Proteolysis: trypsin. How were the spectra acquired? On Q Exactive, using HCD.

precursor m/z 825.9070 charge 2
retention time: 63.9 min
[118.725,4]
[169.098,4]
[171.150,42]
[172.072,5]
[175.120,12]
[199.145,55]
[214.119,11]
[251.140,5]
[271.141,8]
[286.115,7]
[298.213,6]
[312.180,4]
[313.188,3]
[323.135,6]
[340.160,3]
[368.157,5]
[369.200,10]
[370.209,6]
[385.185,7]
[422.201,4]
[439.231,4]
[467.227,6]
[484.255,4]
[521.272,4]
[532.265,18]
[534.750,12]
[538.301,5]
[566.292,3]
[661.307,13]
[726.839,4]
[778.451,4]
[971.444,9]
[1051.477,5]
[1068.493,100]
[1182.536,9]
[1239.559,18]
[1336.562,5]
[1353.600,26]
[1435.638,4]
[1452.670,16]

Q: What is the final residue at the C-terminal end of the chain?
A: Arginine, R.

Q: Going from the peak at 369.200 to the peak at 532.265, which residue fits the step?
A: Observed difference: 163.065. Matching residue: tyrosine (Y). Residue mass: 163.063.

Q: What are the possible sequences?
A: VVVNGNPFYEYGHR (prob. 0.99)

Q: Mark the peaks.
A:
175.120: y1+
312.180: y2+
369.200: y3+
532.265: y4+
661.307: y5+
971.444: y7+
1068.493: y8+
534.750: y8++
1182.536: y9+
1239.559: y10+
1353.600: y11+
1452.670: y12+
726.839: y12++
199.145: b2+
298.213: b3+
1435.638: y12-NH3+
566.292: b6-NH3+
171.150: a2+
172.072: internal NG
214.119: internal VN
271.141: internal VNG
286.115: internal NGN
313.188: internal VVN
370.209: internal VVNG
385.185: internal VNGN

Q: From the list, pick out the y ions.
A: y1, y2, y3, y4, y5, y7, y8, y9, y10, y11 and y12.